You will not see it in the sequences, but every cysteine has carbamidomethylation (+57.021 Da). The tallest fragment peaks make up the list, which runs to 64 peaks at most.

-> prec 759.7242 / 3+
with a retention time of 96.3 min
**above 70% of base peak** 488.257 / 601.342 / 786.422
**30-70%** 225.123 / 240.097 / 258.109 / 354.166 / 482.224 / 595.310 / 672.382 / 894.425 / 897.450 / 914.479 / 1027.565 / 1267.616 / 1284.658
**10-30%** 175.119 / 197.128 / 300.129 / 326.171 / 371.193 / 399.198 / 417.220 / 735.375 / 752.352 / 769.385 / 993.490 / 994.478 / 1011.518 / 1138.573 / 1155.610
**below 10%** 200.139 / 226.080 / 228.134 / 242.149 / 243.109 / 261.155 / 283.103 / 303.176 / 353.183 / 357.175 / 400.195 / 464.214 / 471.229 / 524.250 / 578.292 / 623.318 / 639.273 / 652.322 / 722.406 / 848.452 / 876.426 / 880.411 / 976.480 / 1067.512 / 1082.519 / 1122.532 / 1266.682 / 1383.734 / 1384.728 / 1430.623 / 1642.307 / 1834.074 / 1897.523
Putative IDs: {"(pyro)-EIEQLGNQVEQLQNAIANQR": "leaning, 75%", "none of these": "doubtful, 25%"}
Marked peaks: 786.42 is y7 | 488.26 is y4 | 601.34 is y5 | 914.48 is y8 | 482.22 is b4 | 354.17 is b3 | 258.11 is internal EQ | 672.38 is y6 | 1284.66 is y11 | 240.10 is internal EQ-H2O | 225.12 is b2 | 1267.62 is y11-NH3 | 1027.57 is y9 | 595.31 is b5 | 897.45 is y8-NH3 | 894.43 is b8 | 417.22 is y3 | 197.13 is a2 | 371.19 is internal IEQ | 769.39 is y7-NH3 | 1155.61 is y10 | 300.13 is internal GNQ | 175.12 is y1 | 993.49 is b9 | 399.20 is internal GNQV | 326.17 is a3 | 243.11 is internal NQ | 303.18 is y2 | 242.15 is internal QL | 652.32 is b6 | 228.13 is internal QV | 353.18 is internal IEQ-H2O | 357.18 is internal QVE | 976.48 is b9-NH3 | 400.20 is y3-NH3 | 1384.73 is y12 M+1 | 876.43 is b8-H2O | 1383.73 is y12 | 471.23 is y4-NH3 | 1122.53 is b10 | 578.29 is b5-NH3 | 464.21 is b4-H2O | 200.14 is internal QV-CO

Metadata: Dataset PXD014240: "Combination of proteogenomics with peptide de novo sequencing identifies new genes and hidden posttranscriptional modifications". The sample is from Sordaria macrospora. Conditions of this sample: strain: R19027 (wild type); genotype: wild type; genome: PRJNA391581; material: mycelium; time: 7 days; medium: BMM liquid medium; method: trypsin digestion, pH 8. The digestion used trypsin.